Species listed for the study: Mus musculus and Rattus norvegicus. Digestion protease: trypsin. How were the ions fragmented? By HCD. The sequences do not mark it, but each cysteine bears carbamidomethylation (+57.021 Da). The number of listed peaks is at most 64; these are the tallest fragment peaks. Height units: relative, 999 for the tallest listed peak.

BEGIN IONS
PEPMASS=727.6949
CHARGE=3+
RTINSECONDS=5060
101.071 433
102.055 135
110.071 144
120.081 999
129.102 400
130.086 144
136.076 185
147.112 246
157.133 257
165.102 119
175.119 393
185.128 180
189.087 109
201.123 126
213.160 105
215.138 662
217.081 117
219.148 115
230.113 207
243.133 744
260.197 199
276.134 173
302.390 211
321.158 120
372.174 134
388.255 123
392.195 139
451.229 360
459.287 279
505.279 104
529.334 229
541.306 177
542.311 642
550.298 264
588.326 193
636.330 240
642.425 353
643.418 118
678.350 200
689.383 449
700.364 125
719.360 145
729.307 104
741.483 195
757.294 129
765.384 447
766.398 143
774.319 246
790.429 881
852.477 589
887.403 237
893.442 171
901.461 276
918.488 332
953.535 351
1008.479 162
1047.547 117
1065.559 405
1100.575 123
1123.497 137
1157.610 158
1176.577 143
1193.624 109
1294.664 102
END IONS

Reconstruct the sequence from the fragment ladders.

For precursor m/z 727.6949 and charge 3+: neutral mass 2180.063 Da.

We read the y series from the C-terminus, starting from water plus a proton (19.018):
y1 147.112: +128.094 = K
y2 260.197: +113.085 = L/I
y3 388.255: +128.058 = Q
y4 459.287: +71.032 = A
y5 588.326: +129.039 = E
y6 689.383: +101.057 = T
y7 790.429: +101.046 = T
y8 918.488: +128.059 = Q
y9 1065.559: +147.071 = F
y10 1193.624: +128.065 = Q
y11 1294.664: +101.040 = T
From: last y ion; to: whole peptide (MH+); difference: 886.41 = a gap of unknown composition

b series, N-terminal end first, starting from the mass of a proton (1.007):
b2 243.133: +242.126 = a mass that would fit E + L/I, or K + N
b3 372.174: +129.041 = E
b? 774.319: +402.145 = a gap of unknown composition
b? 887.403: +113.084 = L/I

From these steps alone: [gap 242.126]E[gap 402.145]LTQFQTTEAQLK. Any L could be I.

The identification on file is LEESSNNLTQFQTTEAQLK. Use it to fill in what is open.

242.126: LE, 242.127 by calculation
402.145: SSNN, 402.150 by calculation
Its calculated mass is 2180.060 Da, and the precursor gives 2180.063.

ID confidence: firm
Identified fragments: 101.071 = immonium Q | 102.055 = immonium E | 120.081 = immonium F | 129.102 = y1-H2O | 130.086 = y1-NH3 | 147.112 = y1 | 189.087 = internal ES-CO | 215.138 = a2 | 217.081 = internal ES | 230.113 = internal TQ | 243.133 = b2 | 260.197 = y2 | 276.134 = internal QF | 372.174 = b3 | 388.255 = y3 | 451.229 = y8-NH3(2+) | 459.287 = y4 | 588.326 = y5 | 689.383 = y6 | 757.294 = b7-NH3 | 774.319 = b7 | 790.429 = y7 | 887.403 = b8 | 901.461 = y8-NH3 | 918.488 = y8 | 1047.547 = y9-H2O | 1065.559 = y9 | 1176.577 = y10-NH3 | 1193.624 = y10 | 1294.664 = y11
Looks chimeric with: KTSLVIVESTDDQSQVFER, charge 3, m/z 727.71; its peaks: 175.119 = y1 | 529.334 = b5 | 550.298 = y4 | 642.425 = b6 | 678.350 = y5 | 741.483 = b7 | 765.384 = y6 | 893.442 = y7 | 1008.479 = y8 | 1123.497 = y9